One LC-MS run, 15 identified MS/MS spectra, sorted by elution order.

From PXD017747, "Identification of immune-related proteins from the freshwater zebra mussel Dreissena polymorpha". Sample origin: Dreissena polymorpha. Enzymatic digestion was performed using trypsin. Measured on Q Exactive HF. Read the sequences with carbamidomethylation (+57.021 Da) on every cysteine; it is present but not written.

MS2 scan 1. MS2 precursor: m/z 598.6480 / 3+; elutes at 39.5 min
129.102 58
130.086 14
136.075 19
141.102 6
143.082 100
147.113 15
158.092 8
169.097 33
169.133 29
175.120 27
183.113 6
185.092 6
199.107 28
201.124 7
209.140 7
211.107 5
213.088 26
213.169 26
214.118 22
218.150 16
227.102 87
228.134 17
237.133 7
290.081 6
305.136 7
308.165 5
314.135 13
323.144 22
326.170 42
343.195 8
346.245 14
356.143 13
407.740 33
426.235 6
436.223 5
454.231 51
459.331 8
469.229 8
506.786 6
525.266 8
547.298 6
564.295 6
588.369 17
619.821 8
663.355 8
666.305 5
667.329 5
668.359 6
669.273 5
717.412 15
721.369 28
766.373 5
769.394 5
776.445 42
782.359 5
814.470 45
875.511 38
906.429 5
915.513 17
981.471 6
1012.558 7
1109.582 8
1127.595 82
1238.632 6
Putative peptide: AAAPEVQPDTPEELKAK
Conf.: secure
PTMs: none
Protein's organism: Dreissena polymorpha
Order taken from the database: P4-Q7, P8-D9
Fragment ions: y1-H2O at 129.102 | y1-NH3 at 130.086 | b2 at 143.082 | y1 at 147.113 | y2-NH3 at 201.124 | b3 at 214.118 | y2 at 218.150 | int PDT at 314.135 | int PEV at 326.170 | y3 at 346.245 | int PEE at 356.143 | y7++ at 407.740 | int PEVQ at 454.231 | y4 at 459.331 | int PEEL at 469.229 | y10++ at 564.295 | y5 at 588.369 | y11-NH3++ at 619.821 | int PEVQPD at 666.305 | b7 at 667.329 | int PEELKA at 668.359 | int PDTPEE at 669.273 | y6 at 717.412 | y7 at 814.470 | y8 at 915.513 | y10-H2O at 1109.582 | y10 at 1127.595 | y11-NH3 at 1238.632

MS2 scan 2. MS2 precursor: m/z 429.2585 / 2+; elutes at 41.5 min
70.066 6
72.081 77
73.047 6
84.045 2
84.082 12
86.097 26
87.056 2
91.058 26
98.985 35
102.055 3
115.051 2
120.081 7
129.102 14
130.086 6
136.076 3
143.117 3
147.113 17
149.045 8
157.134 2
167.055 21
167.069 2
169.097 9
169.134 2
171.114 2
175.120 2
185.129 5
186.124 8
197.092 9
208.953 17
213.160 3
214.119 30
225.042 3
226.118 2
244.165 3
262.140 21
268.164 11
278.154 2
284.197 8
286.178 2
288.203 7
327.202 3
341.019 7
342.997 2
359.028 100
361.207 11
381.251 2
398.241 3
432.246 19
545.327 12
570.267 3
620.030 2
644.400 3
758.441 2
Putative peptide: VNVLAVDK
Conf.: secure
PTMs: none
Order taken from the database: none
Fragment ions: imm. V at 72.081 | imm. K-NH3 at 84.082 | imm. L/I at 86.097 | imm. N at 87.056 | y1-H2O at 129.102 | y1-NH3 at 130.086 | int AV-CO at 143.117 | y1 at 147.113 | int LA-CO at 157.134 | int AV at 171.114 | int LA at 185.129 | a2 at 186.124 | b2-NH3 at 197.092 | int VL at 213.160 | b2 at 214.119 | y2 at 262.140 | int VLA at 284.197 | int NVL at 327.202 | y3 at 361.207 | int NVLA at 398.241 | y4 at 432.246 | y5 at 545.327 | y6 at 644.400 | y7 at 758.441

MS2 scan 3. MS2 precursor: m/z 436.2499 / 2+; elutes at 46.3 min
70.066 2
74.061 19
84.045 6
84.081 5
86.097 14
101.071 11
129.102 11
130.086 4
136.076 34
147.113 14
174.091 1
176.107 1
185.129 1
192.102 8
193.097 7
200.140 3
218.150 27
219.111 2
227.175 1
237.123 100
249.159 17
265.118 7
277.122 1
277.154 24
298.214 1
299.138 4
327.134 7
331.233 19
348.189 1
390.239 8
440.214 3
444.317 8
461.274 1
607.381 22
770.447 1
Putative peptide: TYYIIAK
Conf.: secure
PTMs: none
Order taken from the database: none
Fragment ions: a1 at 74.061 | imm. K-NH3 at 84.081 | imm. L/I at 86.097 | y1-H2O at 129.102 | y1-NH3 at 130.086 | imm. Y at 136.076 | y1 at 147.113 | int IA at 185.129 | y2-H2O at 200.140 | y2 at 218.150 | int II at 227.175 | a2 at 237.123 | int YI-CO at 249.159 | b2 at 265.118 | int YI at 277.154 | int IIA at 298.214 | int YY-CO at 299.138 | int YY at 327.134 | y3 at 331.233 | int YII at 390.239 | int YYI at 440.214 | y4 at 444.317 | int YIIA at 461.274 | y5 at 607.381 | y6 at 770.447

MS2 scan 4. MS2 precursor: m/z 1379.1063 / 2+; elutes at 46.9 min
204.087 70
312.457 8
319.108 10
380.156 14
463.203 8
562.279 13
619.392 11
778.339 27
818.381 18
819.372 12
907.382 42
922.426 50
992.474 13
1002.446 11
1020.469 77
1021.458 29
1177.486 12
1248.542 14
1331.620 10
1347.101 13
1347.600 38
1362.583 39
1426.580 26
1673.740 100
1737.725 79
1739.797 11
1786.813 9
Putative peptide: TTCGTKEEIPVDNAGM(ox)DCSIVQCR
Conf.: probable
PTMs: oxidation on M16
Protein's organism: Dreissena polymorpha
Order taken from the database: T1-E7, P10-D12, N13-D17, C18-I20, Q22-R24
Fragment ions: int TCG at 319.108 | y3 at 463.203 | y4 at 562.279 | b7 at 778.339 | b8 at 907.382 | y7 at 922.426 | a9 at 992.474 | b9-H2O at 1002.446 | b9 at 1020.469 | y11-CH4SO at 1248.542 | b12 at 1331.620 | p-CH4SO++ at 1347.101 | p-CH4SO++ isotope at 1347.600 | y12-CH4SO at 1362.583 | y12 at 1426.580 | y15-CH4SO at 1673.740 | y15 at 1737.725 | y16-CH4SO at 1786.813

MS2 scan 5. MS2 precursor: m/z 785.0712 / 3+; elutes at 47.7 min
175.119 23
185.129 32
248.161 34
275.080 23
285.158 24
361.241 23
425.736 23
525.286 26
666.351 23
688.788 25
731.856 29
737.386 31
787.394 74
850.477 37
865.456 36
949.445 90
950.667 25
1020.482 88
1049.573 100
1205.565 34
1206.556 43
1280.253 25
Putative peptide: LASTVHQLQAVNAANCENAITK
Conf.: probable
PTMs: only the fixed ones
Protein's organism: Dreissena polymorpha
Order taken from the database: L1-A2, S3-Q7, Q9-A10, N12-A13, N15-A19, T21-K22
Fragment ions: b2 at 185.129 | y2 at 248.161 | int NC at 275.080 | int AVN at 285.158 | y3 at 361.241 | b8++ at 425.736 | b10++ at 525.286 | b7 at 737.386 | b8 at 850.477 | y8 at 949.445 | y9 at 1020.482 | b10 at 1049.573 | y11 at 1205.565

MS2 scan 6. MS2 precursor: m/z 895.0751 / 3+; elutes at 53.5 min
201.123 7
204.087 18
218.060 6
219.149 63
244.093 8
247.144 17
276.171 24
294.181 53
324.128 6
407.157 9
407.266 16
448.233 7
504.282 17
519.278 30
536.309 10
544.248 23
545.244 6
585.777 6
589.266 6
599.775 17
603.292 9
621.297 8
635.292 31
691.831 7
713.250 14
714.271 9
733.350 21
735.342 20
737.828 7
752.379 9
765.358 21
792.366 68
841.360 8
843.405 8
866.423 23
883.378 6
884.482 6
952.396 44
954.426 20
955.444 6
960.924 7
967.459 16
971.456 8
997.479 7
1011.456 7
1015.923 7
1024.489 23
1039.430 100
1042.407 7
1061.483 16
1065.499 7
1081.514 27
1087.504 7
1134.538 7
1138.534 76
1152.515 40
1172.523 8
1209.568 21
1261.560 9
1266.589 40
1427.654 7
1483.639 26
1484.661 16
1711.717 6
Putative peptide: VFKEMEAHDLGCGAGGGTNSEEIFK
Conf.: secure
PTMs: only the fixed ones
Protein's organism: Dreissena polymorpha
Order taken from the database: V1-F2, K3-E4, M5-D9, G11-C12, S20-E21, F24-K25
Fragment ions: int GC at 218.060 | a2 at 219.149 | b2 at 247.144 | y2-H2O at 276.171 | y2 at 294.181 | int AHD at 324.128 | y3 at 407.266 | b4 at 504.282 | y4-NH3 at 519.278 | y4 at 536.309 | b9++ at 544.248 | y6-NH3 at 735.342 | b13++ at 737.828 | y6 at 752.379 | y7 at 866.423 | b8-NH3 at 955.444 | y8 at 967.459 | y9 at 1024.489 | y10 at 1081.514 | b9 at 1087.504 | y11 at 1138.534 | y12 at 1209.568 | y13 at 1266.589 | y15 at 1483.639

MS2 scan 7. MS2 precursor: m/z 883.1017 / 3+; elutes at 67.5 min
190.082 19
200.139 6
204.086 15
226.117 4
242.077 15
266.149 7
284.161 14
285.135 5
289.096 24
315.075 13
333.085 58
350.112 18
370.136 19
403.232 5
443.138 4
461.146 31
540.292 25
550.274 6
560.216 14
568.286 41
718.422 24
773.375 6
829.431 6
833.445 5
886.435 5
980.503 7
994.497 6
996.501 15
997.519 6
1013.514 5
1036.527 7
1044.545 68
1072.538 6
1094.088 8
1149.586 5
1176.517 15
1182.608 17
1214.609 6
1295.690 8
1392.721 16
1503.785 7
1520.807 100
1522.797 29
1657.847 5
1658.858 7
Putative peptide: DGCQVPSVFHPQLSVYDISSQRK
Conf.: probable
PTMs: only the fixed ones
Order taken from the database: D1-C3, P6-F9, P11-Q12, S14-V15, I18-K23
Fragment ions: int PQ at 226.117 | int VPS-H2O at 266.149 | int VPS at 284.161 | int FH at 285.135 | int CQ at 289.096 | b3-H2O at 315.075 | b3 at 333.085 | b4-H2O at 443.138 | b4 at 461.146 | b5 at 560.216 | int PSVFH at 568.286 | y6 at 718.422 | y14++ at 829.431 | y7 at 833.445 | y8 at 996.501 | y18++ at 1044.545 | y19++ at 1094.088 | y20-NH3++ at 1149.586 | y10 at 1182.608 | y11 at 1295.690 | y13-NH3 at 1503.785 | y13 at 1520.807 | y14 at 1657.847 | y14 isotope at 1658.858

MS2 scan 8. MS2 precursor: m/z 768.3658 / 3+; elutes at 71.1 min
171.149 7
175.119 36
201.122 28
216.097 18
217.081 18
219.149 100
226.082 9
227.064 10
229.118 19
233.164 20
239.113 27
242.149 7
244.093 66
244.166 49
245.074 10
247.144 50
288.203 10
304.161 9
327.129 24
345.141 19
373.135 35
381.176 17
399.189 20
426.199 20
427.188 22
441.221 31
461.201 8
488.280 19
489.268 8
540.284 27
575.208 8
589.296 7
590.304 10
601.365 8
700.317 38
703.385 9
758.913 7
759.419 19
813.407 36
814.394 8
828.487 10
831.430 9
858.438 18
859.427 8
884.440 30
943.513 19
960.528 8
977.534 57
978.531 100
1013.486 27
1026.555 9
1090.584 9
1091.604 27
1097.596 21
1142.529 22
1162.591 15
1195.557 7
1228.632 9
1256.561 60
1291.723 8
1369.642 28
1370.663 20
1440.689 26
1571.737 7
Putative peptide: VFIDEQMALNEEALCVHER
Conf.: secure
PTMs: only the fixed ones
Protein's organism: Dreissena polymorpha
Order taken from the database: V1-F2, I3-Q6
Fragment ions: y1 at 175.119 | a2 at 219.149 | b2 at 247.144 | y2 at 304.161 | int DEQ at 373.135 | y3 at 441.221 | y4 at 540.284 | y5 at 700.317 | y6 at 813.407 | y7 at 884.440 | y8 at 1013.486 | y9 at 1142.529 | y10 at 1256.561 | y11 at 1369.642 | y12 at 1440.689 | y13 at 1571.737

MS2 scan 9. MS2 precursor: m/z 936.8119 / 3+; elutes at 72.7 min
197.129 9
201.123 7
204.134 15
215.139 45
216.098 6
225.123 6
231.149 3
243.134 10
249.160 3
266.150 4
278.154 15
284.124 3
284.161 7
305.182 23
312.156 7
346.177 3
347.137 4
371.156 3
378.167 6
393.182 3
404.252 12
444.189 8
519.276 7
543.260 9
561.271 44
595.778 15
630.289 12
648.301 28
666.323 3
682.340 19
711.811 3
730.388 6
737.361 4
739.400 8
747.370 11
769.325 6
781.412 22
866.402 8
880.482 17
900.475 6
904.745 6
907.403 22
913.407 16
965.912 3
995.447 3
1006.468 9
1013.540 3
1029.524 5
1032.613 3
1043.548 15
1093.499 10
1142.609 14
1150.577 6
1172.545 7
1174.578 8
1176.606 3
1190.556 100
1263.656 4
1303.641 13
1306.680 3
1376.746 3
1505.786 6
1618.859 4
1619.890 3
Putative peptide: EISQEKKDAIYSILPSVCVSPADMK
Conf.: secure
PTMs: only the fixed ones
Protein's organism: Dreissena polymorpha
Order taken from the database: E1-I2, S3-A9, Y11-I13, P21-A22, M24-K25
Fragment ions: int IS at 201.123 | a2 at 215.139 | int SQ at 216.098 | b2-H2O at 225.123 | b2 at 243.134 | int PSV-H2O at 266.150 | y2 at 278.154 | int PAD at 284.124 | int PSV at 284.161 | b3-H2O at 312.156 | int SVC at 347.137 | int SPAD at 371.156 | y3 at 393.182 | int PSVC at 444.189 | y5-H2O at 543.260 | y5 at 561.271 | y11++ at 595.778 | y6-H2O at 630.289 | y6 at 648.301 | y7 at 747.370 | y8 at 907.403 | y9 at 1006.468 | b9 at 1029.524 | y10 at 1093.499 | b10 at 1142.609 | y11-H2O at 1172.545 | y11 at 1190.556 | y12 at 1303.641 | b13 at 1505.786 | b14 at 1618.859

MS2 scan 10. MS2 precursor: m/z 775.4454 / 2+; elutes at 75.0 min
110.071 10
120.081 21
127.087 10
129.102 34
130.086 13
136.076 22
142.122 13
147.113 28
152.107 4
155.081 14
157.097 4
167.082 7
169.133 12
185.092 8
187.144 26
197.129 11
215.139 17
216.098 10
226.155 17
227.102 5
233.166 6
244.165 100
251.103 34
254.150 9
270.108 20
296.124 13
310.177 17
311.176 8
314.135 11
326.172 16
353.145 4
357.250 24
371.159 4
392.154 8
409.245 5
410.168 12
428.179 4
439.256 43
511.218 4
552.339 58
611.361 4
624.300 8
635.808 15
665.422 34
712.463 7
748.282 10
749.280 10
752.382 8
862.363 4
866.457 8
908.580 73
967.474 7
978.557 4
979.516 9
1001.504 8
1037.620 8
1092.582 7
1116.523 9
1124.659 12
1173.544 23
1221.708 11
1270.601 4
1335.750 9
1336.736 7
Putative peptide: LTGGPSEPVELIIPK
Conf.: secure
PTMs: none
Protein's organism: Dreissena polymorpha
Order taken from the database: L1-T2, P8-V9
Fragment ions: y1-H2O at 129.102 | y1-NH3 at 130.086 | y1 at 147.113 | a2 at 187.144 | b2-H2O at 197.129 | b2 at 215.139 | int TGG at 216.098 | y2-H2O at 226.155 | y2 at 244.165 | b3-H2O at 254.150 | int PSE-H2O at 296.124 | int PSE at 314.135 | int EPV at 326.172 | y3 at 357.250 | int GPSE at 371.159 | int PVEL at 439.256 | int PVELI at 552.339 | y11++ at 611.361 | b7-H2O at 624.300 | int PVELII at 665.422 | y6 at 712.463 | y8 at 908.580 | b10 at 967.474 | y9 at 1037.620 | y10 at 1124.659 | y11 at 1221.708 | y13 at 1335.750

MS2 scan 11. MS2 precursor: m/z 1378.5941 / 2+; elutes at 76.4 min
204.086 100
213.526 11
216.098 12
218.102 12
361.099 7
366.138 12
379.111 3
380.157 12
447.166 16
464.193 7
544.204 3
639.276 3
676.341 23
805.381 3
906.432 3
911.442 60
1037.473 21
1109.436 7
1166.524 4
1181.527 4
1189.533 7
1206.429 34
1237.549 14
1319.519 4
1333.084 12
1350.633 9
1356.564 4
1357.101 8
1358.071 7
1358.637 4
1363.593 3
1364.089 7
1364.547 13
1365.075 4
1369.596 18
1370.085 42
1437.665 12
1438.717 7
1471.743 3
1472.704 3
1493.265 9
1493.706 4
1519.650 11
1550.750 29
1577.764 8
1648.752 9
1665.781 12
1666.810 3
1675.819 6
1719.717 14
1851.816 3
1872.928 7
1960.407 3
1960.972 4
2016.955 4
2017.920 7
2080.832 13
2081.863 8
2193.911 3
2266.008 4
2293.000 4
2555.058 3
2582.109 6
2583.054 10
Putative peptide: MSCPSCPDRDISIAEMTELVCER
Conf.: secure
PTMs: only the fixed ones
Order taken from the database: M1-C3, P4-D8, C21-E22
Fragment ions: b3-H2O at 361.099 | b3 at 379.111 | y3-NH3 at 447.166 | y3 at 464.193 | y5 at 676.341 | y6 at 805.381 | y7 at 906.432 | y15++ at 911.442 | y8 at 1037.473 | y9 at 1166.524 | y20++ at 1189.533 | b10 at 1206.429 | y10 at 1237.549 | b11 at 1319.519 | y11 at 1350.633 | p-H2O++ at 1369.596 | p-NH3++ at 1370.085 | y12 at 1437.665 | b13 at 1519.650 | y13 at 1550.750 | y14-NH3 at 1648.752 | y14 at 1665.781 | b15 at 1719.717 | y17-NH3 at 2016.955 | b18 at 2080.832 | b19 at 2193.911 | b20 at 2293.000 | b22 at 2582.109

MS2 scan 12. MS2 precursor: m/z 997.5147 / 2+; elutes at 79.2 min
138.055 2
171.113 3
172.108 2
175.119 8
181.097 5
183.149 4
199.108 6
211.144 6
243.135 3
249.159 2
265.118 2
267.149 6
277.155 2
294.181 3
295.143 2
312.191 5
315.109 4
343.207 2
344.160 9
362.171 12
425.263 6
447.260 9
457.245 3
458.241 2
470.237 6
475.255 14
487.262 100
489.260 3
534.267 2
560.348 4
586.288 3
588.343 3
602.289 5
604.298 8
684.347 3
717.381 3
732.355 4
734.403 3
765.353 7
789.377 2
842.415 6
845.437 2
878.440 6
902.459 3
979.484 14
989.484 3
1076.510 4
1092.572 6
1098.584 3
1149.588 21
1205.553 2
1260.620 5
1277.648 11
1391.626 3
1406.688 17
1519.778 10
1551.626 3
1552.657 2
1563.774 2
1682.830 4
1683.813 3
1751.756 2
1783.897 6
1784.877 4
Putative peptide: IPTYLEQGLTLYDPSQR
Conf.: secure
PTMs: none
Protein's organism: Dreissena polymorpha
Order taken from the database: I1-P2, P14-Q16
Fragment ions: int GL at 171.113 | y1 at 175.119 | int PT-H2O at 181.097 | a2 at 183.149 | int PT at 199.108 | b2 at 211.144 | int LE at 243.135 | int YL-CO at 249.159 | int TY at 265.118 | int YL at 277.155 | b3-H2O at 294.181 | b3 at 312.191 | int PTY-H2O at 344.160 | int PTY at 362.171 | a4 at 447.260 | b4-H2O at 457.245 | y4-NH3 at 470.237 | b4 at 475.255 | y4 at 487.262 | a5 at 560.348 | b5 at 588.343 | y5 at 602.289 | int PTYLE at 604.298 | b6 at 717.381 | int PTYLEQ at 732.355 | y6 at 765.353 | b7 at 845.437 | y7 at 878.440 | b8 at 902.459 | y8 at 979.484 | y9 at 1092.572 | b10-H2O at 1098.584 | y10 at 1149.588 | y11-NH3 at 1260.620 | y11 at 1277.648 | y12 at 1406.688 | y13 at 1519.778 | y14 at 1682.830 | y15 at 1783.897

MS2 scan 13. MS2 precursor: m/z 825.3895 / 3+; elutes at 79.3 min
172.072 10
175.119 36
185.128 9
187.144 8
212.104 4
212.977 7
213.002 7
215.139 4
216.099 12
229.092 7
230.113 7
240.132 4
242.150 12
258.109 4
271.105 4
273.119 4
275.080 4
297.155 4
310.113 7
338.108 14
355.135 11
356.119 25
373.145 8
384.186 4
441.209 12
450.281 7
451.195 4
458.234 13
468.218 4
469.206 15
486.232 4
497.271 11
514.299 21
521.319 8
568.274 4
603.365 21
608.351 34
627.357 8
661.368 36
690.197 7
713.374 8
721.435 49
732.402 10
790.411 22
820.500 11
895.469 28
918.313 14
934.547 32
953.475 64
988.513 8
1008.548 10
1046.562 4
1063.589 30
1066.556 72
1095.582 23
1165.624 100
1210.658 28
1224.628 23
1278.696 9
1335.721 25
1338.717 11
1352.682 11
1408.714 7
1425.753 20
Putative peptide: QGSCNCGATLSQFENVISAFKR
Conf.: secure
PTMs: only the fixed ones
Protein's organism: Dreissena polymorpha
Order taken from the database: Q1-S3, C4-L10, F20-K21
Fragment ions: y1 at 175.119 | int GAT-H2O at 212.104 | int GAT at 230.113 | b3 at 273.119 | y3 at 450.281 | y4 at 521.319 | y5 at 608.351 | b6-NH3 at 690.197 | y12++ at 713.374 | y6 at 721.435 | y7 at 820.500 | b9-H2O at 918.313 | y8 at 934.547 | y9-NH3 at 1046.562 | y9 at 1063.589 | y10 at 1210.658 | y11 at 1338.717 | y12-NH3 at 1408.714 | y12 at 1425.753

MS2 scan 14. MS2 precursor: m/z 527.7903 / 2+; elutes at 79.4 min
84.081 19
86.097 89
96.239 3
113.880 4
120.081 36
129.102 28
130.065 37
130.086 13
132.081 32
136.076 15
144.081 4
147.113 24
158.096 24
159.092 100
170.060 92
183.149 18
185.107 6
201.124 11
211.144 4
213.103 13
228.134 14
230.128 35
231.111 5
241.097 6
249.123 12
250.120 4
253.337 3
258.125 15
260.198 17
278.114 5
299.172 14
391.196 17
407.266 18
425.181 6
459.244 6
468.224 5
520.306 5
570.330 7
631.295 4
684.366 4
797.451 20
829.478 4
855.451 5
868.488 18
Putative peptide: WALNYFLK
Conf.: secure
PTMs: none
Protein's organism: Dreissena polymorpha
Order taken from the database: none
Fragment ions: imm. K-NH3 at 84.081 | imm. L/I at 86.097 | imm. F at 120.081 | y1-H2O at 129.102 | y1-NH3 at 130.086 | imm. Y at 136.076 | y1 at 147.113 | imm. W at 159.092 | int LN at 228.134 | a2 at 230.128 | int NY-CO at 250.120 | b2 at 258.125 | y2 at 260.198 | int NY at 278.114 | int ALN at 299.172 | int LNY at 391.196 | y3 at 407.266 | int NYF at 425.181 | b4-NH3 at 468.224 | y4 at 570.330 | b5-NH3 at 631.295 | y5 at 684.366 | y6 at 797.451 | y7 at 868.488

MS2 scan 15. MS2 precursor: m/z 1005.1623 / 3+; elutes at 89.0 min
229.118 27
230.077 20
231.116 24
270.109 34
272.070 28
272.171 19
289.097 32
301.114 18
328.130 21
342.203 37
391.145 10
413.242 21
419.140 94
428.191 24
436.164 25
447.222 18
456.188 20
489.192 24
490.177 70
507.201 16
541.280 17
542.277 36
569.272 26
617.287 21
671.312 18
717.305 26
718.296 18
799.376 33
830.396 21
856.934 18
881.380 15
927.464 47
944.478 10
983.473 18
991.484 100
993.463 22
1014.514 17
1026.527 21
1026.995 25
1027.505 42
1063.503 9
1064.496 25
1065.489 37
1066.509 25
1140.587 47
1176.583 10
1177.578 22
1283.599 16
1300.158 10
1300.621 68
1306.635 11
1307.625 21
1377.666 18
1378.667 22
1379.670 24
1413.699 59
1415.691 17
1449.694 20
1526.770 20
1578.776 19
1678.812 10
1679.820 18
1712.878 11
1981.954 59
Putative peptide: QCFAIDILAPGDWLLCNVKQEGFYR
Conf.: secure
PTMs: only the fixed ones
Protein's organism: Dreissena polymorpha
Order taken from the database: Q1-C2, I5-L8, P10-D12, G22-R25
Fragment ions: int ID at 229.118 | int PGD at 270.109 | b2-NH3 at 272.070 | b2 at 289.097 | int IDI at 342.203 | int AIDI at 413.242 | b3-NH3 at 419.140 | b3 at 436.164 | int FAID at 447.222 | int PGDW at 456.188 | b4-H2O at 489.192 | b4-NH3 at 490.177 | b4 at 507.201 | y4 at 542.277 | int PGDWL at 569.272 | y5 at 671.312 | b6-H2O at 717.305 | b6-NH3 at 718.296 | y6 at 799.376 | b7-H2O at 830.396 | y13++ at 856.934 | y7 at 927.464 | y16++ at 991.484 | b9-H2O at 1014.514 | y8 at 1026.527 | y17++ at 1026.995 | y17++ isotope at 1027.505 | y9 at 1140.587 | b12-H2O at 1283.599 | y10 at 1300.621 | y11 at 1413.699 | y12 at 1526.770 | y13 at 1712.878 | y16 at 1981.954